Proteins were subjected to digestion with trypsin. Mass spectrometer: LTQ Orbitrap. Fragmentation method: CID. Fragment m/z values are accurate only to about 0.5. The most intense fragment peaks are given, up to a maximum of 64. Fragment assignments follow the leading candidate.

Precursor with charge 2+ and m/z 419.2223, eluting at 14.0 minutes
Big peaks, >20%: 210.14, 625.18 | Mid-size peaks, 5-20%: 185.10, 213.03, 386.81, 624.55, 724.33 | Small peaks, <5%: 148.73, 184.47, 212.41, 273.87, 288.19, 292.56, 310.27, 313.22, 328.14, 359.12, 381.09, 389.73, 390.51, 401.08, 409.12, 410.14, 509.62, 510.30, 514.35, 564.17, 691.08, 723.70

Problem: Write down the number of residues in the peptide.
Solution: 7 residues.

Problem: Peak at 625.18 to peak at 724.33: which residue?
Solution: A gap of 99.15 fits valine (V), residue mass 99.07.

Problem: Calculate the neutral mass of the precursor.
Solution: Neutral mass = 2 × (m/z − 1.00728) = 836.430 Da.

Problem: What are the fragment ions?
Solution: 185.10 -> a2 | 213.03 -> b2 | 381.09 -> y3 | 625.18 -> y5 | 724.33 -> y6

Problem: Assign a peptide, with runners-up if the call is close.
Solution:
1. LVDEAYK: 99%

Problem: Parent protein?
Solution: Small ribosomal subunit protein uS2 (rpsB, A0A2T5IKB4), residues 49 to 55.

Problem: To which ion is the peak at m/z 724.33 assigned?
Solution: The ion y6 accounts for m/z 724.33: the last 6 residues (VDEAYK), charge 1+.

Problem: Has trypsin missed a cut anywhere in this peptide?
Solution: No missed cleavages.

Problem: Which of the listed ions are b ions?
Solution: b2.